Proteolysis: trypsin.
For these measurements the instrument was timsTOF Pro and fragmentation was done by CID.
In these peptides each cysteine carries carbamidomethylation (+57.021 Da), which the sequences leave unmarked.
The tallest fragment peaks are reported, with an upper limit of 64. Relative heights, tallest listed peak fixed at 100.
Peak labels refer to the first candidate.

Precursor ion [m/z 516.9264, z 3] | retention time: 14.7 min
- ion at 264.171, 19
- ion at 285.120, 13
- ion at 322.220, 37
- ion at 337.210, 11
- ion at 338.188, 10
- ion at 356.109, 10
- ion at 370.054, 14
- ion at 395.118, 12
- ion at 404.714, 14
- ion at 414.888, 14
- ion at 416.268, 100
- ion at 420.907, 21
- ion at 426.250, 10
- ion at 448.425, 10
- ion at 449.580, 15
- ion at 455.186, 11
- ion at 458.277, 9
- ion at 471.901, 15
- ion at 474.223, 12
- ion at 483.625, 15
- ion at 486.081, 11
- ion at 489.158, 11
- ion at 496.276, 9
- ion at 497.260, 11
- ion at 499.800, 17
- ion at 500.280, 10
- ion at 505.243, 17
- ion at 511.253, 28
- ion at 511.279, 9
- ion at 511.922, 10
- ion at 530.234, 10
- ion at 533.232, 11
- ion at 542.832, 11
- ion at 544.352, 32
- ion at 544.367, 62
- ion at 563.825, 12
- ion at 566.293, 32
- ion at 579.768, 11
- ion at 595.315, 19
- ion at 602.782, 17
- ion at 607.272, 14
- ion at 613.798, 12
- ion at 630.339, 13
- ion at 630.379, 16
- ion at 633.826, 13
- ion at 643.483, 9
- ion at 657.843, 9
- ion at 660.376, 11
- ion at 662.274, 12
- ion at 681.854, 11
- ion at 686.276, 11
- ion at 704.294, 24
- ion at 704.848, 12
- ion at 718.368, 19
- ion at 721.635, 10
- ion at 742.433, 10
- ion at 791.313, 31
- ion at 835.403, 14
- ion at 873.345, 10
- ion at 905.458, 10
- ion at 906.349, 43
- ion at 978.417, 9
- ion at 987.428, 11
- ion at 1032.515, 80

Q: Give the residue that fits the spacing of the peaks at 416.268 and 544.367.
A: Observed difference: 128.099. Matching residue: lysine (K). Residue mass: 128.095.

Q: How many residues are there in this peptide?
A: Its length is 14 residues.

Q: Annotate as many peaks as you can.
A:
m/z 416.268: y4
m/z 544.367: y5
m/z 322.220: y6^2
m/z 566.293: y10^2
m/z 630.339: y11^2
m/z 533.232: b5
m/z 662.274: b6
m/z 791.313: b7
m/z 906.349: b8
m/z 602.782: b11^2
m/z 264.171: y5-17^2
m/z 511.253: precursor-17^3

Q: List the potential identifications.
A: DSSKDEEDVKAIGR (prob. 0.90)

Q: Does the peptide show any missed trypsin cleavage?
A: The number of missed sites is 2: after K4 and K10.